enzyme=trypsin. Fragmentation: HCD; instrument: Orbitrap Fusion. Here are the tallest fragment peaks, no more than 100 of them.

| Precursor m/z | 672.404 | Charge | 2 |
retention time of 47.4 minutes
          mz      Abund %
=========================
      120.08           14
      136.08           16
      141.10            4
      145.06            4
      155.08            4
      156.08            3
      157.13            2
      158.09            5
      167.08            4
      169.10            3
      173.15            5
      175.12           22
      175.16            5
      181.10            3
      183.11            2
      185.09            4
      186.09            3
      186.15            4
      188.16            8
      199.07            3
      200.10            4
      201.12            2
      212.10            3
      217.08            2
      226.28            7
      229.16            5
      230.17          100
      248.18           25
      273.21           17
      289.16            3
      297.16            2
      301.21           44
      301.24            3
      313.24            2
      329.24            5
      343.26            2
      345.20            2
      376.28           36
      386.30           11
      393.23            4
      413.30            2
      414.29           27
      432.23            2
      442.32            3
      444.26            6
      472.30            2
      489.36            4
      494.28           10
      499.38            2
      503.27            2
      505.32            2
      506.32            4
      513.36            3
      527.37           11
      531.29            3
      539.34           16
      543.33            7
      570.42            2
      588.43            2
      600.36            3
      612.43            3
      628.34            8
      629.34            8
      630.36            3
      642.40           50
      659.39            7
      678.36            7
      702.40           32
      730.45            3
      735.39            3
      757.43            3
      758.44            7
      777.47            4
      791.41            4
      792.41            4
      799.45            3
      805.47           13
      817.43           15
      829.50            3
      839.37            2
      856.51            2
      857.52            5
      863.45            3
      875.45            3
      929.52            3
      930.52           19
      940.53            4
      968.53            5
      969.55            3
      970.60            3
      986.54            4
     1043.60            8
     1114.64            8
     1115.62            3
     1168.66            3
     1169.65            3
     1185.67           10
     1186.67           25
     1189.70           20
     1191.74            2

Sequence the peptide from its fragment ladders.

Precursor: m/z 672.404; charge: 2+; neutral mass: 1342.793 Da.

With water plus a proton (19.018) as the starting point, the y ladder from the C-terminus reads:
y1 376.28: +357.26 = K(+229.16)
y2 539.34: +163.06 = Y
y3 702.40: +163.06 = Y
y4 817.43: +115.03 = D
y5 930.52: +113.09 = L/I
y6 1043.60: +113.08 = L/I
From the last y ion up to MH+: 300.20 = A with the terminal +229.16

b ions: N-terminus first, starting mass one proton (1.007):
b1 301.21: +300.20 = A with the terminal +229.16
b2 414.29: +113.08 = L/I
b3 527.37: +113.08 = L/I
b4 642.40: +115.03 = D
b5 805.47: +163.07 = Y
b6 968.53: +163.06 = Y
Last b -> MH+ - H2O (whole peptide): 357.26 = K(+229.16)

It matches [TMT6plex]-AILDYYK[TMT6plex], which is 1342.790 Da by calculation. The mass differences alone cannot distinguish L from I.

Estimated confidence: confident
Fragment assignments: 230.17 = cleaved tag, 642.40 = b_4+, 301.21 = b_1+, 376.28 = y_1+, 702.40 = y_3+, 414.29 = b_2+, 930.52 = y_5+, 273.21 = a_1+, 136.08 = immonium Y, 539.34 = y_2+, 817.43 = y_4+, 805.47 = b_5+, 527.37 = b_3+, 386.30 = a_2+, 1043.60 = y_6+, 968.53 = b_6+, 777.47 = a_5+, 499.38 = a_3+